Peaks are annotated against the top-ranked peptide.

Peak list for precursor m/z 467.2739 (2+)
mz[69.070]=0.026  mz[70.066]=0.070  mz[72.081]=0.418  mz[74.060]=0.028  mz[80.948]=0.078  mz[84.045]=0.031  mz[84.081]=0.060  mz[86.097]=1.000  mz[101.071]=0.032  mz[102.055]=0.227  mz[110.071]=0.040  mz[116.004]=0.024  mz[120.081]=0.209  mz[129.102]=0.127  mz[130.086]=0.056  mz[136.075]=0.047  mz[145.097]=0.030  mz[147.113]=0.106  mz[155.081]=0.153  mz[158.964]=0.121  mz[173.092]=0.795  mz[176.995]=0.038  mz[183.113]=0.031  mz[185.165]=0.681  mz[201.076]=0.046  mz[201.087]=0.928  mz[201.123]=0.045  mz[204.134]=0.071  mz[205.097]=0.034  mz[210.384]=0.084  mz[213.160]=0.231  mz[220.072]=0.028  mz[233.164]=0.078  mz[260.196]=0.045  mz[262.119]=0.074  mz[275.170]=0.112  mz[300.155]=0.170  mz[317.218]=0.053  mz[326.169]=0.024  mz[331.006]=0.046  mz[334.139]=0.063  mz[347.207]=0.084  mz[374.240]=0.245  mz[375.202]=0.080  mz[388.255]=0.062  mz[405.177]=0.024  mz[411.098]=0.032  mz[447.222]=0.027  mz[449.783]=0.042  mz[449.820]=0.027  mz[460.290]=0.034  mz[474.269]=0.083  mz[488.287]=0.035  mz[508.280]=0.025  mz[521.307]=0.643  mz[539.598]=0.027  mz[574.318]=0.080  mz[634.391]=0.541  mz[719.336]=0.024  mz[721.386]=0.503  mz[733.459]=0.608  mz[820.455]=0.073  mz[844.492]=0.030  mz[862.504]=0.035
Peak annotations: 147.113 y1 +K; 260.196 y2 +I; 317.218 y3 +G; 374.240 y4 +G; 521.307 y5 +F; 634.391 y6 +I; 733.459 y7 +V; 862.504 y8 +E; 201.087 b2 +AE; 300.155 b3 +V; 129.102 y1-H2O; 130.086 y1-NH3; 844.492 y8-H2O; 173.092 a2; 185.165 int(VI-CO); 205.097 int(FG); 213.160 int(VI); 262.119 int(FGG); 375.202 int(IFGG); 72.081 V immonium; 84.045 E-H2O immonium; 84.081 K-NH3 immonium; 86.097 L/I immonium; 102.055 E immonium; 120.081 F immonium
Putative peptide: AEVIFGGIK (firm, 99%)
Calculated mass: 932.5331 Da
Precursor mass error: +0.1 ppm
Share of listed intensity explained: 75%
Bonds covered: 8 of 8
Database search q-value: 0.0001
Source protein: Uncharacterized protein (NVIE_024760, A0A060HTE5)
Protein positions: 194-202

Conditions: Sampled organism(s): Nitrososphaera viennensis EN76. Recorded for this sample: strain: EN76; material: membrane fraction; medium: freshwater medium with ammonium chloride and pyruvate; setting: continuous bioreactor culture; extract: n-dodecyl-beta-D-maltoside solubilised membrane proteins, gel bands. The peptides come from proteins digested with trypsin. The data come from Q Exactive HF. Fragment m/z values are singly charged equivalents where a charge could be assigned, and as recorded otherwise.